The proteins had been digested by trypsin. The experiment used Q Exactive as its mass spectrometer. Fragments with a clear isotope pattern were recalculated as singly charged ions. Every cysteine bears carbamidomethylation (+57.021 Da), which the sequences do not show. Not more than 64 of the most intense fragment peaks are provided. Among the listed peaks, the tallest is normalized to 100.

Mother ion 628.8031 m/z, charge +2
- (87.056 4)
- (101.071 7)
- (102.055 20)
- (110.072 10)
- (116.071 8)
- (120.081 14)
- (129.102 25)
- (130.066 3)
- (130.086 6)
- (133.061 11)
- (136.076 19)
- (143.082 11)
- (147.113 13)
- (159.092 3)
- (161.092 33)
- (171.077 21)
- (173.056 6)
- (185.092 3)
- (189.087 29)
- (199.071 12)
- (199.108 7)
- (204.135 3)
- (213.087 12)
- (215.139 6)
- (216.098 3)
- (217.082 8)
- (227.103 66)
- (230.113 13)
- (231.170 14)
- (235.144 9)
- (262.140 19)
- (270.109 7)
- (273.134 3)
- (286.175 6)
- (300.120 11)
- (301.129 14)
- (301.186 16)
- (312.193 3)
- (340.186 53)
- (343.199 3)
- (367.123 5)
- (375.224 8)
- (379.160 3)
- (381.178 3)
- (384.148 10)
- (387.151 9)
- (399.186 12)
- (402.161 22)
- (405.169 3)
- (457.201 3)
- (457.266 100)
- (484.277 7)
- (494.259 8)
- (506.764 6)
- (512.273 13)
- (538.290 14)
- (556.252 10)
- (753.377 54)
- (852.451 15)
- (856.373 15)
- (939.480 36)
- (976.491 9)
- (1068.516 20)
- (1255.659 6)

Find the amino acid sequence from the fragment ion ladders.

Converting the precursor at m/z 628.8031 (2+) to neutral mass gives 1255.592 Da.

The y-ion series, read from the C-terminus, with a start of 19.018 (water plus a proton):
y1 147.113: +128.095 = K
y2 262.140: +115.027 = D
y3 375.224: +113.084 = L/I
y4 538.290: +163.066 = Y
y6 753.377: +215.087 = a gap that fits N + T, or Q + S (order open)
y7 852.451: +99.074 = V
y8 939.480: +87.029 = S
y9 1068.516: +129.036 = E
Delta mass, final y ion to intact peptide (MH+): 188.08 = a gap that fits S + T (order open)

So far the sequence reads [188.08]ESV[215.087]YLDK, with masses in place of the unread parts. L = Leu or Ile.

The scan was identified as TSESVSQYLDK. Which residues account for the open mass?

The gap of 188.08 is TS, calculated 188.080.
The gap of 215.087 is SQ, calculated 215.091.
Whole peptide: calculated 1255.593 Da, measured 1255.592.

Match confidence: near certain
Fragment annotation:
- 147.113: y1+
- 262.140: y2+
- 375.224: y3+
- 538.290: y4+
- 753.377: y6+
- 852.451: y7+
- 939.480: y8+
- 1068.516: y9+
- 189.087: b2+
- 129.102: y1-H2O+
- 130.086: y1-NH3+
- 171.077: b2-H2O+
- 300.120: b3-H2O+
- 387.151: b4-H2O+
- 161.092: a2+
- 379.160: internal SQY
- 101.071: immonium Q
- 102.055: immonium E
- 136.076: immonium Y